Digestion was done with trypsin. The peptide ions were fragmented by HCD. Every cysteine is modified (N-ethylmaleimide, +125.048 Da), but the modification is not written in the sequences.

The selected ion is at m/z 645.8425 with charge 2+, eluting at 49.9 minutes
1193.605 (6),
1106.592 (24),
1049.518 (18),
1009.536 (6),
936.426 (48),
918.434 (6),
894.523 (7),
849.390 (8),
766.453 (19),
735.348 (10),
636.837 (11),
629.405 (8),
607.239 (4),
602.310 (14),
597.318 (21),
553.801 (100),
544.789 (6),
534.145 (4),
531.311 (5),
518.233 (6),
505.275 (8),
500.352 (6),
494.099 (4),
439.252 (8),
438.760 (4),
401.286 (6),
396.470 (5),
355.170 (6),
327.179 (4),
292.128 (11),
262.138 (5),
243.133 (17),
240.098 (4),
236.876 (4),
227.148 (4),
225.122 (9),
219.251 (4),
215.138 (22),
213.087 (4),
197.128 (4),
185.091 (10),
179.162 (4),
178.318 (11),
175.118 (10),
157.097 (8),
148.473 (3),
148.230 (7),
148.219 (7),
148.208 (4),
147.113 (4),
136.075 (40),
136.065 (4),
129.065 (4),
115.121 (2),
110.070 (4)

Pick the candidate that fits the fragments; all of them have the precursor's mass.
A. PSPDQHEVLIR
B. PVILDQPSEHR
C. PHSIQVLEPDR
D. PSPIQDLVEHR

A; PSPDQHEVLIR. Matching b and y ions: 13 for A, 4 for B, 3 for C and 8 for D.

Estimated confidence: almost certain
Assignments: 110.070 = imm H; 157.097 = a2; 175.118 = y1; 185.091 = b2; 213.087 = int. PD; 401.286 = y3; 438.760 = y7-18^2; 439.252 = y7-17^2; 500.352 = y4; 505.275 = y8^2; 544.789 = y9-18^2; 553.801 = y9^2; 597.318 = y10^2; 629.405 = y5; 636.837 = p-18^2; 766.453 = y6; 894.523 = y7; 1009.536 = y8; 1106.592 = y9; 1193.605 = y10